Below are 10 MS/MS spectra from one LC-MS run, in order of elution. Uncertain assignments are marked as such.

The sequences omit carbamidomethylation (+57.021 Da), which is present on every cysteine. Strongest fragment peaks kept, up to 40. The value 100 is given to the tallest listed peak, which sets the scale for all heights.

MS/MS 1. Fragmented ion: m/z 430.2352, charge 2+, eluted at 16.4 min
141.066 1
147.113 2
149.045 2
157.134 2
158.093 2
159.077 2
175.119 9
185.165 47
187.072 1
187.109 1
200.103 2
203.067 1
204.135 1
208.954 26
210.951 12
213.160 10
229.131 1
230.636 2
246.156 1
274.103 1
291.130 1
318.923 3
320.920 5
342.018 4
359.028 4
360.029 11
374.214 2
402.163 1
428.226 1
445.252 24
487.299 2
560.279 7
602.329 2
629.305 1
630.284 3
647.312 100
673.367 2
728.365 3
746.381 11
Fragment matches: y1-NH3 = 158.09; int(DA-CO) = 159.08; y1 = 175.12; a2 = 185.17; int(DA) = 187.07; int(VS) = 187.11; int(AQ) = 200.10; int(SD) = 203.07; b2 = 213.16; y2-NH3 = 229.13; y2 = 246.16; int(SDA) = 274.10; y3 = 374.21; int(SDAQ) = 402.16; y4-NH3 = 428.23; y4 = 445.25; y5 = 560.28; y6-H2O = 629.31; y6-NH3 = 630.28; y6 = 647.31; y7-H2O = 728.37; y7 = 746.38
Best hit: LVSDAQAR (0.99)

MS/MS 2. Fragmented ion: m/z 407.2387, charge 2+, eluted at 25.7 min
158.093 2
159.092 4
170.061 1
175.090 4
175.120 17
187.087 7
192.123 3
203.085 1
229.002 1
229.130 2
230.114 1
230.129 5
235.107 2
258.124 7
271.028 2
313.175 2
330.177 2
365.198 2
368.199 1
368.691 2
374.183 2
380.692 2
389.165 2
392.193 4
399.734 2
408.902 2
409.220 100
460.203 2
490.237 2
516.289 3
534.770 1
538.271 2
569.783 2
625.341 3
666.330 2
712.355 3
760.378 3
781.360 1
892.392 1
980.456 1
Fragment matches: nothing assigned
Best hit: unknown

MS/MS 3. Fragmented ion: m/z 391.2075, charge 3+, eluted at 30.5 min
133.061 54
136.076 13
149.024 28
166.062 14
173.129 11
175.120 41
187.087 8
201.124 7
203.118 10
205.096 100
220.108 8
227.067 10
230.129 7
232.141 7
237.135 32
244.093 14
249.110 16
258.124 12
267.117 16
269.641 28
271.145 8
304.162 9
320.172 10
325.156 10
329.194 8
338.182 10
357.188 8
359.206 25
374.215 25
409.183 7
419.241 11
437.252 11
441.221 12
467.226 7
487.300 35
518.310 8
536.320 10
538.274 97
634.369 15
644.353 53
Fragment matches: nothing assigned
Best hit: unassigned

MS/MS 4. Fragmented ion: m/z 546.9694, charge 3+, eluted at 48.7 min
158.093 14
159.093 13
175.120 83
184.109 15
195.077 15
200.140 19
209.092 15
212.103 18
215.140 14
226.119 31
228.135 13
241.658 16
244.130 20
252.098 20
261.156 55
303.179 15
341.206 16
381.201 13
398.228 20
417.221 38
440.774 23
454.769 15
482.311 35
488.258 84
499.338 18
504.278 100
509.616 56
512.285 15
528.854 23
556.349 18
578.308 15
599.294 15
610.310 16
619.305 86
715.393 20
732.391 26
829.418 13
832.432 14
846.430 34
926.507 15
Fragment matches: nothing assigned
Best hit: not identified

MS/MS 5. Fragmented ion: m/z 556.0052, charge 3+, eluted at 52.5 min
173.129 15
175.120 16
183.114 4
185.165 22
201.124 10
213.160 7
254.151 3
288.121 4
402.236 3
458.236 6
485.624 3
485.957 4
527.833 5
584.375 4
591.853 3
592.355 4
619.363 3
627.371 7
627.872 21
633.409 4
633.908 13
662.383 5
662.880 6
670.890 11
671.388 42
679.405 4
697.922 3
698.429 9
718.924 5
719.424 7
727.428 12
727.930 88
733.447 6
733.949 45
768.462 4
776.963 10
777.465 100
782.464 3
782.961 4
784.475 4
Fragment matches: a2 = 173.13; y1 = 175.12; b2-H2O = 183.11; b2 = 201.12; b3-H2O = 254.15; y11^2+ = 633.41; y12^2+ = 697.92; y13^2+ = 733.45; y14^2+ = 776.96
Best hit: ISAEVLKRVLPEGVR (0.75)

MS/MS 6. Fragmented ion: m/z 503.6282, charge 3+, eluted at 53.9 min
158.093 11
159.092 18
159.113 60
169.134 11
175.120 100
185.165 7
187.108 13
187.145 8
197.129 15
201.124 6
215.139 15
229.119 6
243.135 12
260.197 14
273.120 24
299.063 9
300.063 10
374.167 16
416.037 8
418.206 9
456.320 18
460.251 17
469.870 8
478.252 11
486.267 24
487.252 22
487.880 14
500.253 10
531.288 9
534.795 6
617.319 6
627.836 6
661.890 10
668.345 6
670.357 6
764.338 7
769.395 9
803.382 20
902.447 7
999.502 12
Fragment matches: nothing assigned
Best hit: no reliable match

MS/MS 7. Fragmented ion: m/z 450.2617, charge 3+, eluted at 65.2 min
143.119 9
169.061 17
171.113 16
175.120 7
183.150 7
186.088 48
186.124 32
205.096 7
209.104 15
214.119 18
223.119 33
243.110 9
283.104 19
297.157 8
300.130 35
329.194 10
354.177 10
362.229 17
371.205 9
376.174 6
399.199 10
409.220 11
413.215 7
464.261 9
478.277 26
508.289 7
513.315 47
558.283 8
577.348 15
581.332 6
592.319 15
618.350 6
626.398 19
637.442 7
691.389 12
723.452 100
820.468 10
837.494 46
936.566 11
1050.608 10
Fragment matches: nothing assigned
Best hit: unidentified

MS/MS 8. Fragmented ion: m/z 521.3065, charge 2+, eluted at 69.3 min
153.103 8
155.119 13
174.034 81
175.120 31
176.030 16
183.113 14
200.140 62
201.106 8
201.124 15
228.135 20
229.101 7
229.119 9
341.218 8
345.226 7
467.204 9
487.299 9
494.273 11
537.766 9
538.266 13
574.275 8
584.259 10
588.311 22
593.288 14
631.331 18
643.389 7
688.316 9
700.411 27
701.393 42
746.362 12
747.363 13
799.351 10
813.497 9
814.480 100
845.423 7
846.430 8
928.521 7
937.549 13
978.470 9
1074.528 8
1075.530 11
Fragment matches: y1 = 175.12; a2 = 201.12; b2 = 229.12; y3 = 345.23; y5 = 487.30; y7 = 643.39; y8 = 700.41; y9 = 813.50; y10 = 928.52
Best hit: LDLGGVAAAVR (0.98)
Further peaks fit a co-eluting peptide: NILLNEGIR (2+), giving b2 = 228.14; b3 = 341.22; y5 = 588.31; y6 = 701.39; y7 = 814.48

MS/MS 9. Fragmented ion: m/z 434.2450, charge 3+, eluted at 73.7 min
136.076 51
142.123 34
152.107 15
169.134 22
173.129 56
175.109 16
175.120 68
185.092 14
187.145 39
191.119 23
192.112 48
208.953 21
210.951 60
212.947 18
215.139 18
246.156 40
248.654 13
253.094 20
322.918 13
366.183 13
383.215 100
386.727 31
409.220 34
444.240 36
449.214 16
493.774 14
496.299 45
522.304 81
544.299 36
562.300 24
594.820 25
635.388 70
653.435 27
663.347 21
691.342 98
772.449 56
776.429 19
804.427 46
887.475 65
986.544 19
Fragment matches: nothing assigned
Best hit: none found
Seems to contain ions of: YRELELIHAR (3+), giving y1 = 175.12; y2 = 246.16; y3 = 383.22; b3 = 449.21; y4 = 496.30; b4 = 562.30; b5 = 691.34; b6 = 804.43

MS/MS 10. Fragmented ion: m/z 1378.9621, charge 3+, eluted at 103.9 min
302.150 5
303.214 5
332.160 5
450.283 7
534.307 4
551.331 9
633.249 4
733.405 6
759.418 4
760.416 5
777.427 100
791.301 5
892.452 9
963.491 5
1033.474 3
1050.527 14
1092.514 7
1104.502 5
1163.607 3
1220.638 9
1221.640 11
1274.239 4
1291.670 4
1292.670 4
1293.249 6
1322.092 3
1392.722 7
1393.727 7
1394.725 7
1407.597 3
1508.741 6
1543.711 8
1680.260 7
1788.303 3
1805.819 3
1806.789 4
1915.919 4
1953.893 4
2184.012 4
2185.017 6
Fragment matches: nothing assigned
Best hit: no peptide assigned

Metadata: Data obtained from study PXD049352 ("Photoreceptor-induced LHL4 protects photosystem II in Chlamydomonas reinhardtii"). The sample analysed here came from Chlamydomonas reinhardtii. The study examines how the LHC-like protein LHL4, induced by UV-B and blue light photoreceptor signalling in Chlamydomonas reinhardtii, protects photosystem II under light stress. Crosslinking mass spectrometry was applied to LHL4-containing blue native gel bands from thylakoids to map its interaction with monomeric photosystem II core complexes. The digesting enzyme was trypsin. The mass spectrometer was Orbitrap Exploris 480.